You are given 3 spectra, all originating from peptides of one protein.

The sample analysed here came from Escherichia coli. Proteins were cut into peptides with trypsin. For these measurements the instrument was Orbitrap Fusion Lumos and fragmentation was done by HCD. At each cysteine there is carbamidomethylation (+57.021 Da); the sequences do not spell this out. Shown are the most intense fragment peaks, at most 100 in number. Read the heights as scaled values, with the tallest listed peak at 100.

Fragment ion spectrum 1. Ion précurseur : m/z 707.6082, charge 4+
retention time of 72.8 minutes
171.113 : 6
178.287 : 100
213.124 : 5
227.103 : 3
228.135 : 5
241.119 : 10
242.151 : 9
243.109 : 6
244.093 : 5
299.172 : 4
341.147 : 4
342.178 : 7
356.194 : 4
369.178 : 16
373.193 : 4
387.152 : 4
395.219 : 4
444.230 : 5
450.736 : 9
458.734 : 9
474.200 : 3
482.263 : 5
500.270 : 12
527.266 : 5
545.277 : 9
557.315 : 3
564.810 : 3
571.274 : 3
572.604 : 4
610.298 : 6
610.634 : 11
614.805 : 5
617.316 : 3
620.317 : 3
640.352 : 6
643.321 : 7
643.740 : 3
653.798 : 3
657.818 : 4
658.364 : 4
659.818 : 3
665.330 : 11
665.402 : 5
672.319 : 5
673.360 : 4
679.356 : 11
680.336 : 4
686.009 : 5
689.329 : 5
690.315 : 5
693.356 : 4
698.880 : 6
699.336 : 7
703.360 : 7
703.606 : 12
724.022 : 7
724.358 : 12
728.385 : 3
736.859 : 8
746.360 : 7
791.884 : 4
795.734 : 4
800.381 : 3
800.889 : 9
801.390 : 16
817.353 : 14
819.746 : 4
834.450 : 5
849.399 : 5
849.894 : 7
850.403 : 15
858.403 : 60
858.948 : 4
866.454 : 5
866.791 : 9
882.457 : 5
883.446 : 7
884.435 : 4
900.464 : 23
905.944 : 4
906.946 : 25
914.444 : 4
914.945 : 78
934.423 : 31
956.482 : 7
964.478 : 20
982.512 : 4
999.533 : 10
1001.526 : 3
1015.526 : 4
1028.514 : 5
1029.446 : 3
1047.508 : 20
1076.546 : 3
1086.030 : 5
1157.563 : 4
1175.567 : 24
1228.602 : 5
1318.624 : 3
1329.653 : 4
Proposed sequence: LGAMATINQVIDQE[Methyl]TAQLVAEEM[Oxidation]GHK, probability 0.90
Labelled peaks: y7 817.353, y10 1157.563, y11 1228.602, y11++ 614.805, y12 1329.653, y12++ 665.330, y13++ 736.859, y14++ 800.889, y15++ 858.403, y15+++ 572.604, y16++ 914.945, y16+++ 610.298, y17++ 964.478, y17+++ 643.321, y18++ 1028.514, y18+++ 686.009, y19+++ 724.022, b2 171.113, b3 242.151, b4 373.193, b5 444.230, b6 545.277, b7 658.364, b9 900.464, b10 999.533, y14-H2O++ 791.884, y15-H2O++ 849.399, y15-NH3++ 849.894, y16-H2O++ 905.944, b6-H2O 527.266, b7-H2O 640.352, b9-H2O 882.457, b10-NH3 982.512, int(IN) 228.135, int(NQ) 243.109, int(DQ) 244.093, int(NQV) 342.178, int(INQ) 356.194, int(DQE[Methyl]) 387.152, y16+++ iso1 610.634, y19+++ iso1 724.358, y14++ iso1 801.390

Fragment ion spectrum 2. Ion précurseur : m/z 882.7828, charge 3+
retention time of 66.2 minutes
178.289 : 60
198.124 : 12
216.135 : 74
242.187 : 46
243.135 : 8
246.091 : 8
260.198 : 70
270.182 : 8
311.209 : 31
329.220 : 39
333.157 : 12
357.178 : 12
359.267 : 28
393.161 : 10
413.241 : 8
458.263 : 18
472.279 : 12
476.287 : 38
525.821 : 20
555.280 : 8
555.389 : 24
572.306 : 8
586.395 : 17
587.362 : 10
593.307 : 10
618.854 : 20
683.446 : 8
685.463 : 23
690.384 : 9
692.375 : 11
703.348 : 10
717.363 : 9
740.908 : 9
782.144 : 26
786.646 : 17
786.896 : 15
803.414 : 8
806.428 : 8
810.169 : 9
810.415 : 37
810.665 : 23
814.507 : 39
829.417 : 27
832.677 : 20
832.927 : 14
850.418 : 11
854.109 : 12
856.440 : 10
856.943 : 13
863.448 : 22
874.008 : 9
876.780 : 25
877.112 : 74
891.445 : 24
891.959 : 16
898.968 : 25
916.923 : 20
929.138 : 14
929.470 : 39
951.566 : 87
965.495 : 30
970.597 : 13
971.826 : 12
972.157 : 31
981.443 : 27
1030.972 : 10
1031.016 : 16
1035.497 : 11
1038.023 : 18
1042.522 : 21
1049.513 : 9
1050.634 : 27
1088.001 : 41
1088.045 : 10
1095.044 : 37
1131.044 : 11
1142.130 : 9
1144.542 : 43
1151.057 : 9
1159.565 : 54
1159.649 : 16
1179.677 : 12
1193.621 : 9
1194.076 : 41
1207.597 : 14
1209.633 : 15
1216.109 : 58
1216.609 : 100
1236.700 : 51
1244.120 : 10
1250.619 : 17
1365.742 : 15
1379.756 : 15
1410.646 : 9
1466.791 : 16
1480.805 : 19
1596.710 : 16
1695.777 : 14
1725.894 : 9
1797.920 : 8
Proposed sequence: SKLENMFANMTE[Methyl]GEVHEVNIVLK, probability 0.90
Labelled peaks: y2 260.198, y3 359.267, y5 586.395, y6 685.463, y7 814.507, y8 951.566, y8++ 476.287, y9 1050.634, y9++ 525.821, y10 1179.677, y11 1236.700, y11++ 618.854, y12 1379.756, y12++ 690.384, y13 1480.805, y13++ 740.908, y14++ 806.428, y15 1725.894, y15++ 863.448, y16++ 898.968, y18++ 1038.023, y19++ 1095.044, y20++ 1159.565, y21++ 1216.109, b2 216.135, b3 329.220, b4 458.263, b5 572.306, b6 703.348, b7 850.418, b9 1035.497, b12 1410.646, b14 1596.710, b15 1695.777, b16++ 916.923, b17++ 981.443, b18++ 1030.972, b19++ 1088.001, b20++ 1144.542, b21++ 1194.076, b22++ 1250.619, y2-H2O 242.187, y20-NH3++ 1151.057, y21-NH3++ 1207.597, b2-H2O 198.124, b3-H2O 311.209, b5-NH3 555.280, prec-H2O+++ 876.780, prec-NH3+++ 877.112, int(LE) 243.135, int(NM) 246.091, int(FAN) 333.157, int(LEN) 357.178, int(NMF) 393.161, y21++ iso1 1216.609

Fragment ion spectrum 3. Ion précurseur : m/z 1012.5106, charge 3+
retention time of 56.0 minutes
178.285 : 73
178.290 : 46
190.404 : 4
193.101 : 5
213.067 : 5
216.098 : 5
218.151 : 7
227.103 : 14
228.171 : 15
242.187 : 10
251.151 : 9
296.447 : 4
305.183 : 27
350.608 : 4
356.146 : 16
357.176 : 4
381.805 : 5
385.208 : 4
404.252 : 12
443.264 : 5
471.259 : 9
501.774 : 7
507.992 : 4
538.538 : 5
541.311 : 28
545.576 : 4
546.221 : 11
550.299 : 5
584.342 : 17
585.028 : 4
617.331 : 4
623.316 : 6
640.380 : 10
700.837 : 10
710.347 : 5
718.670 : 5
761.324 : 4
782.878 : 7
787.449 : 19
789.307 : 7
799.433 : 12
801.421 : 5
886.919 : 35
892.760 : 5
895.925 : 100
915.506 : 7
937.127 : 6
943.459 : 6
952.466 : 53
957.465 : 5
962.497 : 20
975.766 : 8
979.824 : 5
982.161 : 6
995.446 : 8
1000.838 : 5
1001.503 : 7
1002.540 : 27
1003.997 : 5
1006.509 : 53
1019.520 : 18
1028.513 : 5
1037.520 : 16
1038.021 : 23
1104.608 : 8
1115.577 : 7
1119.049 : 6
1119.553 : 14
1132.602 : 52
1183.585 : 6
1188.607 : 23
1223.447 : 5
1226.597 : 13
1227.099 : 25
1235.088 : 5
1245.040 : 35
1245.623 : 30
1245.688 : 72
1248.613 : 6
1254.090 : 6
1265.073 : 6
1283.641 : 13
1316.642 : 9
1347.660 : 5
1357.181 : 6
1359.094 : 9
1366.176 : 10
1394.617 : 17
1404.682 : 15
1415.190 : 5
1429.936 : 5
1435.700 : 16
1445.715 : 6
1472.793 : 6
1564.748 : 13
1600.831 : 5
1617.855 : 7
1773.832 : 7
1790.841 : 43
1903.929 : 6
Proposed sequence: VKNELSQYGILPEEW[Trp->Kynurenin]GGESQFVHVSAK, probability 0.90
Labelled peaks: y2 218.151, y3 305.183, y4 404.252, y5 541.311, y6 640.380, y7 787.449, y8 915.506, y9 1002.540, y9++ 501.774, y11 1188.607, y12 1245.623, y12++ 623.316, y13 1435.700, y14 1564.748, y14++ 782.878, y16 1790.841, y16++ 895.925, y17 1903.929, y17++ 952.466, y19++ 1037.520, y20++ 1119.049, y22++ 1226.597, y24++ 1347.660, y25++ 1404.682, b2 228.171, b4 471.259, b5 584.342, b7 799.433, b8 962.497, b9 1019.520, b10 1132.602, b11 1245.688, b14 1600.831, b23++ 1316.642, b24++ 1366.176, y16-H2O++ 886.919, y17-H2O++ 943.459, y19-H2O++ 1028.513, b9-H2O 1001.503, b10-NH3 1115.577, b24-H2O++ 1357.181, a4 443.264, a10 1104.608, prec-H2O+++ 1006.509, int(SQ) 216.098, int(PE) 227.103, int(PEE) 356.146, int(NEL) 357.176, int(PEEW[Trp->Kynurenin]) 546.221, y19++ iso1 1038.021, y20++ iso1 1119.553, y22++ iso1 1227.099

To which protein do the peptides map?
Translation initiation factor IF-2 (infB, P0A706).

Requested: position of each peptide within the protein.
LGAMATINQVIDQETAQLVAEEMGHK (339-364), VKNELSQYGILPEEWGGESQFVHVSAK (510-536), SKLENMFANMTEGEVHEVNIVLK (672-694).

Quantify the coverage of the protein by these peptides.
Coverage 9% (76/890 residues).